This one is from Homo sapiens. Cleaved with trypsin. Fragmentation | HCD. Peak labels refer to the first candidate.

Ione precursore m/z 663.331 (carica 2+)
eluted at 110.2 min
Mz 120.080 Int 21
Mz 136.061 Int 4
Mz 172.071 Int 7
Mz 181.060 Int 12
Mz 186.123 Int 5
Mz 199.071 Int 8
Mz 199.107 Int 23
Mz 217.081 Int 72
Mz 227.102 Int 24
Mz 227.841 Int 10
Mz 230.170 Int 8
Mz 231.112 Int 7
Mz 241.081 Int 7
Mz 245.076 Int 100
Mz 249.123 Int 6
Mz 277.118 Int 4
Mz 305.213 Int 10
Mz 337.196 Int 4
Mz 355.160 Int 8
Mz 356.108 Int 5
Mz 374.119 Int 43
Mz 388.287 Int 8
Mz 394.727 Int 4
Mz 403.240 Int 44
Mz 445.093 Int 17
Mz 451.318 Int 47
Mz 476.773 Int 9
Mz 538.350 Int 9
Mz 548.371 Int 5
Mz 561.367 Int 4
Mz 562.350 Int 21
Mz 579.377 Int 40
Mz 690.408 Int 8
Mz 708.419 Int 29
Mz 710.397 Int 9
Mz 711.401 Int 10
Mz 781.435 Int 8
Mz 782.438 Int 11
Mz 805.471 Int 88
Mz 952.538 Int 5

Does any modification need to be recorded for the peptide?
Yes, the peptide has a TMTpro tag on K8.

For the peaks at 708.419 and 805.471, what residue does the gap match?
Spacing 97.052 -> proline (P), residue mass 97.053.

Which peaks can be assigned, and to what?
120.080 -> F immonium | 199.107 -> internal PE-CO | 217.081 -> a2 | 227.102 -> internal PE | 245.076 -> b2 | 249.123 -> internal EF-CO | 277.118 -> internal EF | 305.213 -> whole tag | 355.160 -> internal PEQ | 356.108 -> b3-H2O | 374.119 -> b3 | 394.727 -> y4-NH3^2 | 403.240 -> y4^2 | 451.318 -> y1 | 476.773 -> y5^2 | 561.367 -> y2-H2O | 562.350 -> y2-NH3 | 579.377 -> y2 | 690.408 -> y3-H2O | 708.419 -> y3 | 805.471 -> y4 | 952.538 -> y5

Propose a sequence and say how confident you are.
DEEFPEQK(tmtpro), 0.99